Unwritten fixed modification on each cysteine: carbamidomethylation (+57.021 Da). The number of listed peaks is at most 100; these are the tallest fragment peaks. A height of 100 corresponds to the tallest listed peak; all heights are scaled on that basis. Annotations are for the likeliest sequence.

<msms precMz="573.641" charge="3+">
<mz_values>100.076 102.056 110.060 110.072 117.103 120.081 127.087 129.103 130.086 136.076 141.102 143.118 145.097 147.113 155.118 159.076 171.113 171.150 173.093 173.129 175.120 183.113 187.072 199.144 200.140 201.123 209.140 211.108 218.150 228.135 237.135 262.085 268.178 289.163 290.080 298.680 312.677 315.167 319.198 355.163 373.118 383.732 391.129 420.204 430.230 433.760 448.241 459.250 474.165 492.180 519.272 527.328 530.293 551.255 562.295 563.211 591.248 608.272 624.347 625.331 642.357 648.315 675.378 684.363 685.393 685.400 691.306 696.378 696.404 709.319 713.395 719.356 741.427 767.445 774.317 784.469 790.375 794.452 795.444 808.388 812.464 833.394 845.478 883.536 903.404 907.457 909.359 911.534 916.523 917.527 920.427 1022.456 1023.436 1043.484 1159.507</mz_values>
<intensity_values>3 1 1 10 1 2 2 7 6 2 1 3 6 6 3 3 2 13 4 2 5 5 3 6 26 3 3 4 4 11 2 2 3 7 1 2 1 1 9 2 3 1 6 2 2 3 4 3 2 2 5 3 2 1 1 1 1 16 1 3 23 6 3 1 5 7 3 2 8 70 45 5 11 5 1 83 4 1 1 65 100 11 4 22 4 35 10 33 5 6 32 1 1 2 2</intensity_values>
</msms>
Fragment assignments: 147.113 (y1), 218.150 (y2), 319.198 (y3), 448.241 (y4), 608.272 (y5), 709.319 (y6), 355.163 (y6(2+)), 808.388 (y7), 907.457 (y8), 527.328 (b4), 642.357 (b5), 713.395 (b6), 812.464 (b7), 911.534 (b8), 129.103 (y1-18), 130.086 (y1-17), 200.140 (y2-18), 201.123 (y2-17), 430.230 (y4-18), 591.248 (y5-17), 691.306 (y6-18), 790.375 (y7-18), 268.178 (b2-17), 624.347 (b5-18), 625.331 (b5-17), 312.677 (b5-18(2+)), 794.452 (b7-18), 795.444 (b7-17), 685.400 (a6), 784.469 (a7), 883.536 (a8), 143.118 (internal-AV-28), 145.097 (internal-TA-28), 159.076 (internal-DA-28), 171.113 (internal-AV), 171.150 (internal-VV-28), 173.093 (internal-TA), 187.072 (internal-DA), 199.144 (internal-VV), 262.085 (internal-TC), 290.080 (internal-CE), 373.118 (internal-TCE-18), 391.129 (internal-TCE), 492.180 (internal-TCET), 102.056 (immonium E)
Top candidate: KRELDAVVVTCETAK
Confidence: firm, 99%
Lower-ranked matches: none close
Modified residues: only the fixed ones
Chemical formula: C72H127N21O25S
Calculated mass: 1717.9033 Da
Share of listed intensity explained: 75%
Protein's organism: Trypanosoma brucei
Residues the ladder does not order: K1-L4

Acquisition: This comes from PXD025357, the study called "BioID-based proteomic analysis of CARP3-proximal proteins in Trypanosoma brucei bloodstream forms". Sample from Trypanosoma brucei. Conditions of this sample: material: cells; time: bloodstream form. Enzymatic digestion was performed using trypsin. Instrument of acquisition: Q Exactive. Charge deconvolution was applied to those fragments whose charge was readable.